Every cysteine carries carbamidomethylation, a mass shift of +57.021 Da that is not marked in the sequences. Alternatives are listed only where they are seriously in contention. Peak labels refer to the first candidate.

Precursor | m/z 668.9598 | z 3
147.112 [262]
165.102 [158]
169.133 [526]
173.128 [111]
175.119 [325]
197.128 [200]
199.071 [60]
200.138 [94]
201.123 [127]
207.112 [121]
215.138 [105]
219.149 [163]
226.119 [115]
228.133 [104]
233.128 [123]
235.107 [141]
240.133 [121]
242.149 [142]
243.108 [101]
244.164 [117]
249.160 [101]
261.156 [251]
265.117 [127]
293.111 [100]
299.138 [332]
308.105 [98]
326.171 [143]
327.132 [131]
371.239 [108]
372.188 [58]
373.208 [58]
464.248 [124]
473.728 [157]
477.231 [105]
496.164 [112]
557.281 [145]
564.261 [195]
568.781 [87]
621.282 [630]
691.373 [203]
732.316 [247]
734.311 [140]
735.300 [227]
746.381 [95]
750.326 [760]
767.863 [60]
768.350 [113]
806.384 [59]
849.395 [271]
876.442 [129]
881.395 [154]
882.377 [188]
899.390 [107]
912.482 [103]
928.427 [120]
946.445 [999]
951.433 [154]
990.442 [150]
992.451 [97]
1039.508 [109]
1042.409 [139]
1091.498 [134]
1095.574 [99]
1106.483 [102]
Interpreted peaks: 147.112 -> y1, 169.133 -> internal PV-CO, 197.128 -> internal PV, 240.133 -> b2-NH3, 261.156 -> y2, 308.105 -> internal FC, 326.171 -> internal PVE, 372.188 -> y3-H2O, 473.728 -> y9^2+, 477.231 -> y4, 564.261 -> b4, 621.282 -> b5, 732.316 -> y7-H2O, 734.311 -> b6-H2O, 735.300 -> b6-NH3, 750.326 -> y7, 849.395 -> y8, 899.390 -> b7, 946.445 -> y9, 1106.483 -> y10
First choice: QKFCGMFCPVEGSSENK, 99%
PTMs: only the fixed ones
Calculated mass: 2003.8540 Da
Error: +1.8 ppm
Intensity explained: 50%
Cleavages seen: 9 of 16
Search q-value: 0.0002
Organism: Mus musculus
Stretches of unproven order: Q1-C4, M6-F7, E11-S13, S14-E15

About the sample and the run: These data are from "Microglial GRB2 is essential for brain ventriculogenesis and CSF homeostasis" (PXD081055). Species of origin: Mus musculus. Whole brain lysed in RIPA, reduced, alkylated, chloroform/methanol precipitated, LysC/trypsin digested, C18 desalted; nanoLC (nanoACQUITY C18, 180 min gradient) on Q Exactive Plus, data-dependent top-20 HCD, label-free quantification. Conditions of this sample: material: whole brain; genotype: microglia-specific Grb2 knockout (Cx3cr1-Cre Grb2 fl/fl); health: hydrocephalus. Cleaved with trypsin. Spectra from Q Exactive Plus, fragmentation method HCD.